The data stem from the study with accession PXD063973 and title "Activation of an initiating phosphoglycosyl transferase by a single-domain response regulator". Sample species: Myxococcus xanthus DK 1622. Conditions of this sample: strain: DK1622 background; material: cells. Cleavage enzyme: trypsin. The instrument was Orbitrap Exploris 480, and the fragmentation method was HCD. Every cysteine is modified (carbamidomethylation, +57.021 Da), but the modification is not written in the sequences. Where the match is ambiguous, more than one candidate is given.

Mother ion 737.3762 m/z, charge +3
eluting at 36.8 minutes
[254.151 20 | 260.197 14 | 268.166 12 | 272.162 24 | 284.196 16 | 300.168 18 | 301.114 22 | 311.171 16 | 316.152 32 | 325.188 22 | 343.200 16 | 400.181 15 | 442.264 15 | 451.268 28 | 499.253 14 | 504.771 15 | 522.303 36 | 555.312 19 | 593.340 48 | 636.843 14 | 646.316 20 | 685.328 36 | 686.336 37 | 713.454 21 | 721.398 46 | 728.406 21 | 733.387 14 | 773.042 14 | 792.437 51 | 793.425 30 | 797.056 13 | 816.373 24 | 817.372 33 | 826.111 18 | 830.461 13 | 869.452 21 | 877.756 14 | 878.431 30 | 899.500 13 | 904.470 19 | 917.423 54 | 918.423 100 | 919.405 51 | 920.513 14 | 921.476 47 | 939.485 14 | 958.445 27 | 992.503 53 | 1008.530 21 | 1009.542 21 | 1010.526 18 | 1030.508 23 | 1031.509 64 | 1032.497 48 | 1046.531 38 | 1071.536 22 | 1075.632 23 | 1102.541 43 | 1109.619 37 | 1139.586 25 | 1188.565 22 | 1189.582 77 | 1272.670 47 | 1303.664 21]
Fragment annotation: y3 +YLR at 451.268; y4 +A at 522.303; y5 +A at 593.340; y6 +Q at 721.398; y7 +A at 792.437; y8 +E at 921.476; y9 +A at 992.503; y10 +F at 1139.586; b4 at 343.200; b11 at 958.445; b12 +L at 1071.536; b3-H2O at 268.166; b4-H2O at 325.188; int TLG-H2O at 254.151; int TLG at 272.162; int GADG at 301.114; int AEAQ at 400.181
Proposed peptide: ATLGADGVSADLFAEAQAAYLR
Probability correct: 90%
PTMs: none | Monoisotopic mass: 2209.1015 Da | Error: +2.4 ppm | Explained intensity: 28% | Backbone bonds with an ion: 10 of 21 | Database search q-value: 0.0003 | Protein: SsnA protein (ssnA, Q1CYT7) | Residues: 295-316